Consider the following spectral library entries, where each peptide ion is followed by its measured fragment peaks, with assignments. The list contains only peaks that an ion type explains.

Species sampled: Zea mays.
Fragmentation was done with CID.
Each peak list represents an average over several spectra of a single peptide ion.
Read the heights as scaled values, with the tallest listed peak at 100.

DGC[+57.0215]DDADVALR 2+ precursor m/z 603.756
305.084 12 a3
359.233 18 y3
517.724 14 y9++
545.120 9 b5-H2O
573.327 59 y5
574.321 10 y5 13C
644.363 54 y6
759.389 65 y7
874.414 100 y8
1034.444 10 y9
Confidence: almost certain

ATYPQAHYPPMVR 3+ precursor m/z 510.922
297.148 11 internal-PQA
434.207 17 internal-PQAH
460.213 5 internal-YPQA
502.271 19 y4
541.263 14 y9-NH3++
549.770 7 y9++
582.297 12 y5-NH3
598.296 88 y10++
599.323 100 y5
679.826 33 y11++
730.348 13 y12++
762.385 46 y6
899.442 27 y7
970.480 26 y8
Confidence: almost certain